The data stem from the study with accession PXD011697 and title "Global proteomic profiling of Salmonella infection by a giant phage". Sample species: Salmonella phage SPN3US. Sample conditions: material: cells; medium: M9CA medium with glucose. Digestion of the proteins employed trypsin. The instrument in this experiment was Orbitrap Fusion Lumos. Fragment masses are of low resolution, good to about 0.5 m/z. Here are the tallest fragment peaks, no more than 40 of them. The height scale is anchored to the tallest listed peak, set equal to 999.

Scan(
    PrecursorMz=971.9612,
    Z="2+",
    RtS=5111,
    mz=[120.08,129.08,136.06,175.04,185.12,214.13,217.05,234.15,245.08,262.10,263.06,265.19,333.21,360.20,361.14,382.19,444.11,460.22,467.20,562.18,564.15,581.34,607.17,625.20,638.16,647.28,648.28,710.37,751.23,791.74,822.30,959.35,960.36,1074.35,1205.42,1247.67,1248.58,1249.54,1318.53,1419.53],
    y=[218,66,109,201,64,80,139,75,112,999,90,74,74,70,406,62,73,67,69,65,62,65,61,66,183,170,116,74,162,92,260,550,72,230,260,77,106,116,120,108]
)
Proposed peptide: FNVYTIMDHALGNYER
Match confidence: firm
Mods: none
Formula: C87H127N23O26S
Calculated monoisotopic mass: 1941.9043 Da
Error: +1.8 ppm
Intensity explained: 72%
Bonds covered: 13 of 15
Species: Salmonella phage
Peak assignments: 136.06 -> immonium Y, 175.04 -> y(1), 234.15 -> a(2), 245.08 -> b(2)-NH3, 262.10 -> b(2), 333.21 -> a(3), 361.14 -> b(3), 467.20 -> y(3), 564.15 -> y(4)-NH3, 581.34 -> y(4), 607.17 -> b(5)-H2O, 625.20 -> b(5), 638.16 -> y(5), 751.23 -> y(6), 791.74 -> y(13)++, 822.30 -> y(7), 959.35 -> y(8), 960.36 -> y(8) 13C, 1074.35 -> y(9), 1205.42 -> y(10), 1318.53 -> y(11), 1419.53 -> y(12)